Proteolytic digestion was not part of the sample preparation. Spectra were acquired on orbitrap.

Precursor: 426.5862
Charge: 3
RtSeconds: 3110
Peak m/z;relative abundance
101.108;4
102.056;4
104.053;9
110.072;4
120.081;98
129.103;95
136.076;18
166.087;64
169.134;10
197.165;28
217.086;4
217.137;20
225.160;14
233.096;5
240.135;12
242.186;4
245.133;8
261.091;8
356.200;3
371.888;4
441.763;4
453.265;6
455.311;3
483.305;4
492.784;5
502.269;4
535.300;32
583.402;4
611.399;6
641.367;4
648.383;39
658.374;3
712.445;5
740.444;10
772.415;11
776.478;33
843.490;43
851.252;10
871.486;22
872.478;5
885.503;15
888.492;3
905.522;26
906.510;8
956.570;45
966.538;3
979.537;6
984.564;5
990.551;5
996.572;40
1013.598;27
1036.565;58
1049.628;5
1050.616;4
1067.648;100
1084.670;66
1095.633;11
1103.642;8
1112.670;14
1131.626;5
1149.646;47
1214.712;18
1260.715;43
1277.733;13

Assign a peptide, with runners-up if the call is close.
KIMEKIRNVF
P(correct): 99%

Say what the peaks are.
- 166.087: y1+
- 535.300: y4+
- 648.383: y5+
- 776.478: y6+
- 905.522: y7+
- 453.265: y7++
- 1036.565: y8+
- 1149.646: y9+
- 242.186: b2+
- 502.269: b4+
- 1013.598: b8+
- 1112.670: b9+
- 888.492: y7-NH3+
- 1131.626: y9-H2O+
- 225.160: b2-NH3+
- 356.200: b3-NH3+
- 441.763: b7-NH3++
- 996.572: b8-NH3+
- 1095.633: b9-NH3+
- 101.108: a1+
- 1084.670: a9+
- 1277.733: prec+
- 217.137: int IM-CO
- 233.096: int ME-CO
- 245.133: int IM
- 261.091: int ME
- 483.305: int IRNV
- 102.056: imm. E
- 104.053: imm. M
- 120.081: imm. F

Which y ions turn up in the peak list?
y1, y4, y5, y6, y7, y8 and y9.

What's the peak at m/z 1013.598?
Assignment for m/z 1013.598: b8+, i.e. the first 8 residues (KIMEKIRN), charge 1+.